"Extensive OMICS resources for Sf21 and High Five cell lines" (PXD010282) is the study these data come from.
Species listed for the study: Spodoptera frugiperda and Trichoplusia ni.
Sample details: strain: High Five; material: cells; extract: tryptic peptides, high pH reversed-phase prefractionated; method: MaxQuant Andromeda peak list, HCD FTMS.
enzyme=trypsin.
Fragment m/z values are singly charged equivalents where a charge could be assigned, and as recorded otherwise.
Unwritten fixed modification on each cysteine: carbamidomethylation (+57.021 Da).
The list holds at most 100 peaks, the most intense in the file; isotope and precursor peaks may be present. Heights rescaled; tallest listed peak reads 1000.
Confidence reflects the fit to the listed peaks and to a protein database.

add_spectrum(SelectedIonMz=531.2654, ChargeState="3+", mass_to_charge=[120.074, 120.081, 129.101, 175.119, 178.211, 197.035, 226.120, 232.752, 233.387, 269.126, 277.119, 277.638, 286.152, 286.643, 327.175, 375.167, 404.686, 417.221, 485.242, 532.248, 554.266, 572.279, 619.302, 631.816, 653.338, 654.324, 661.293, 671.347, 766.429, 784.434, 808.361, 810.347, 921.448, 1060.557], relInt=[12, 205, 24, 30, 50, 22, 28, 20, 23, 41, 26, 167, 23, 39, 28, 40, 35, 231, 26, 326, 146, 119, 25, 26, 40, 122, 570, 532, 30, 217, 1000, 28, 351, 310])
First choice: KNNQSVIFEDNQR
How sure: 0.99
Next best: none
Calculated mass: 1590.7750 Da | Matched intensity: 84% | Bond coverage: 8 of 12 | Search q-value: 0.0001 | Order not fixed by the main ion series: K1-Q4, N11-Q12
Fragment assignments: 120.081 immonium F; 175.119 y1; 226.120 b2-17; 277.119 int. FE; 277.638 b5-18(2+); 286.152 y2-17; 286.643 b5(2+); 327.175 b6-18(2+); 404.686 y6(2+); 417.221 y3; 485.242 b4; 572.279 b5; 653.338 b6-18; 654.324 b6-17; 661.293 y5; 671.347 b6; 766.429 b7-18; 784.434 b7; 808.361 y6; 921.448 y7; 1060.557 b9